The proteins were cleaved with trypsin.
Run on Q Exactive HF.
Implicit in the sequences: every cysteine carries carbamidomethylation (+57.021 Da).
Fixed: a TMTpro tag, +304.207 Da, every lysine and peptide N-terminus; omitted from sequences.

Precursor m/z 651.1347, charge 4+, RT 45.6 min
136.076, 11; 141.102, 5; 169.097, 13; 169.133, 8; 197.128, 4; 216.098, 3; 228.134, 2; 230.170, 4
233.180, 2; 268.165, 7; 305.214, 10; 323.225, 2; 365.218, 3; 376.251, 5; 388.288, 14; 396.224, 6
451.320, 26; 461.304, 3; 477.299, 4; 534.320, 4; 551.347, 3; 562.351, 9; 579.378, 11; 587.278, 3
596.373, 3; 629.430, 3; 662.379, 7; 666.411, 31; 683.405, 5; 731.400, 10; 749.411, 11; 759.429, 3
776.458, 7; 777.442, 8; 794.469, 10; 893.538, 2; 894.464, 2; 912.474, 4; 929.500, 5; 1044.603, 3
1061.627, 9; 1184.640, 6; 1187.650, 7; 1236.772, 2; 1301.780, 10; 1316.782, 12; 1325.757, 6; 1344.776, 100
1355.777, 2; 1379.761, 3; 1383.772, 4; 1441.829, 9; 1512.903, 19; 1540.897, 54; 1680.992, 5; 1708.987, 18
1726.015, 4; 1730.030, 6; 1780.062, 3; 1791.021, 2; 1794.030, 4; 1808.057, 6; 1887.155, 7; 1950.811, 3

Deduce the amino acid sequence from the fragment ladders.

The precursor at m/z 651.1347 with charge 4+ has a neutral mass of 2600.510 Da.

Series: y; read from: C-terminus; start: water plus a proton (19.018):
y1 451.320: +432.302 = K(+304.21)
y2 579.378: +128.058 = Q
y3 666.411: +87.033 = S
y4 794.469: +128.058 = Q
y5 893.538: +99.069 = V
y7 1061.627: +168.089 = a gap, perhaps A + P
MH+ minus the last y ion: 1539.89 = unidentified residues

The b series is read from the N-terminus and starts from a proton (1.007):
b1 376.251: +375.244 = A with the terminal +304.21
b2 477.299: +101.048 = T
b3 534.320: +57.021 = G
b4 662.379: +128.059 = Q
b5 749.411: +87.032 = S
b6 912.474: +163.063 = Y
b7 1344.776: +432.302 = K(+304.21)
b8 1441.829: +97.053 = P
b9 1540.897: +99.068 = V
b11 1708.987: +168.090 = a gap, perhaps A + P
b12 1808.057: +99.070 = V

Reading, N- to C-terminus: ATGQSYKPV[gap 168.090]VQSQK (unresolved stretches are given as masses).

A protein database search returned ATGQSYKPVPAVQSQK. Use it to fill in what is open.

168.090: PA, 168.090 by calculation
Total: 2600.511 Da calculated, 2600.510 Da from the precursor.

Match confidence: 0.99
Peaks accounted for: 136.08 (immonium Y), 141.10 (internal-PA-CO), 169.10 (internal-PA), 169.13 (internal-PV-CO), 197.13 (internal-PV), 216.10 (internal-QS), 228.13 (internal-VQ), 268.17 (internal-VPA), 305.21 (tag ion), 365.22 (internal-PVPA), 376.25 (b1), 396.22 (internal-PAVQ), 451.32 (y1), 477.30 (b2), 534.32 (b3), 562.35 (y2-NH3), 579.38 (y2), 596.37 (internal-YK), 629.43 (internal-KPV), 662.38 (b4), 666.41 (y3), 683.41 (internal-SYK), 731.40 (b5-H2O), 749.41 (b5), 776.46 (y4-H2O), 777.44 (y4-NH3), 794.47 (y4), 893.54 (y5), 894.46 (b6-H2O), 912.47 (b6), 1044.60 (y7-NH3), 1061.63 (y7), 1316.78 (a7), 1344.78 (b7), 1441.83 (b8), 1512.90 (a9), 1540.90 (b9), 1680.99 (a11), 1708.99 (b11), 1780.06 (a12), 1791.02 (b12-NH3), 1808.06 (b12)